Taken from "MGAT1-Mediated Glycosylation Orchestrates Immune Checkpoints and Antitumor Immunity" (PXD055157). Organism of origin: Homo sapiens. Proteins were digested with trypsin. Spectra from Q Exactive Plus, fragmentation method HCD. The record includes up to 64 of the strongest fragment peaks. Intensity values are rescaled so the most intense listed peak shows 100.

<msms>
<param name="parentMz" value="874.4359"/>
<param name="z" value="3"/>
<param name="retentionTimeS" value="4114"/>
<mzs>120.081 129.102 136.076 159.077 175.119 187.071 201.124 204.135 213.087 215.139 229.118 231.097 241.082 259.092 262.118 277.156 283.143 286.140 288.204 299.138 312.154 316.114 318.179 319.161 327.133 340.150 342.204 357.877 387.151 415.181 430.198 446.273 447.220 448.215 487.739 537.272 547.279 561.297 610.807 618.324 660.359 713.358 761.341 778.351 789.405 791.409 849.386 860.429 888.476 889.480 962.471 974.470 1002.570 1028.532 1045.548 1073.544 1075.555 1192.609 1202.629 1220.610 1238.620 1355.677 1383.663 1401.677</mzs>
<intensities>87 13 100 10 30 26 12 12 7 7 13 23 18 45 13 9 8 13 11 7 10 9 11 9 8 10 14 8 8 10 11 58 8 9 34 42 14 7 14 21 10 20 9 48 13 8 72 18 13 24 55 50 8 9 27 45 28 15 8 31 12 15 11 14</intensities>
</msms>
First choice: RPASEATFNVFYYLLAC[+57.0215]GDGTLR, very strong, 99%
Modifications: carbamidomethylation on C17; Monoisotopic mass: 2620.2744 Da; From protein: Unconventional myosin-XVIIIa (MYO18A, Q92614); Location: 588-610; Species: Homo sapiens; Neutral mass: 2620.286 Da
Explained peaks:
* 120.081 = F immonium
* 136.076 = Y immonium
* 159.077 = AS internal
* 175.119 = y1
* 215.139 = TL internal
* 262.118 = FN internal
* 277.156 = YL internal
* 288.204 = y2
* 299.138 = YY-28 internal
* 327.133 = YY internal
* 446.273 = y4
* 487.739 = b9(2+)
* 537.272 = b10(2+)
* 561.297 = y5
* 610.807 = b11(2+)
* 618.324 = y6
* 713.358 = b7
* 778.351 = y7
* 849.386 = y8
* 860.429 = b8
* 962.471 = y9
* 974.470 = b9
* 1045.548 = a10
* 1073.544 = b10
* 1075.555 = y10
* 1192.609 = a11
* 1220.610 = b11
* 1238.620 = y11
* 1355.677 = a12
* 1383.663 = b12
* 1401.677 = y12